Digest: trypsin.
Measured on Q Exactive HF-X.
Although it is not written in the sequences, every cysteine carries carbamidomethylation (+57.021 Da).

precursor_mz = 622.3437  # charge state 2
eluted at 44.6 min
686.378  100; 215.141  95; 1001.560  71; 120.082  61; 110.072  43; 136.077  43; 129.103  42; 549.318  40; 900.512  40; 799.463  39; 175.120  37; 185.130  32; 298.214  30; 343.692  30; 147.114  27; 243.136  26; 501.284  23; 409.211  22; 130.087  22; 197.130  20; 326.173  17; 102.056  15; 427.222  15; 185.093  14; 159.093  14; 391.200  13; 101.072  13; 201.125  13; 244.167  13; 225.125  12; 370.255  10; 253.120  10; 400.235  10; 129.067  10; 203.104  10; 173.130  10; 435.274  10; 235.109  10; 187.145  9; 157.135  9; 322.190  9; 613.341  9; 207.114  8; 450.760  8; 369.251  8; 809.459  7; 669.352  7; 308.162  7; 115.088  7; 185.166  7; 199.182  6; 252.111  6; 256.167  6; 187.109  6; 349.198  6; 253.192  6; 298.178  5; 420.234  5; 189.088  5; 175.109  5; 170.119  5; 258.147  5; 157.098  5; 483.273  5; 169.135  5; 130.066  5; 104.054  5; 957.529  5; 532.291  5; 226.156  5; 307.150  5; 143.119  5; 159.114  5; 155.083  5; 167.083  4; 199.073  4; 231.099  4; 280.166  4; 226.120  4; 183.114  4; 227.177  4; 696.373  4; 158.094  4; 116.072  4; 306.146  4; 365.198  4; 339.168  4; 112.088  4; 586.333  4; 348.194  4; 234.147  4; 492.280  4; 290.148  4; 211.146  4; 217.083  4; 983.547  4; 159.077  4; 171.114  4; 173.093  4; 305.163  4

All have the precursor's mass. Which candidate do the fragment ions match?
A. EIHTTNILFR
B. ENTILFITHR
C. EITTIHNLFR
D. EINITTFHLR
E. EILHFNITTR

C, which is EITTIHNLFR.

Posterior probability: 99%
Peak annotations:
175.120,y1 +R
322.190,y2 +F
435.274,y3 +L
549.318,y4 +N
686.378,y5 +H
343.692,y5^2
799.463,y6 +I
400.235,y6^2
900.512,y7 +T
450.760,y7^2
1001.560,y8 +T
501.284,y8^2
243.136,b2 +EI
348.194,b6^2
158.094,y1-NH3
305.163,y2-NH3
532.291,y4-NH3
669.352,y5-NH3
983.547,y8-H2O
492.280,y8-H2O^2
225.125,b2-H2O
326.173,b3-H2O
427.222,b4-H2O
102.056,a1
215.141,a2
613.341,precursor-H2O^2
175.109,internal TT-CO
185.093,internal TT-H2O
203.104,internal TT
252.111,internal HN
365.198,internal IHN
110.072,immonium H
112.088,immonium R-NH3
120.082,immonium F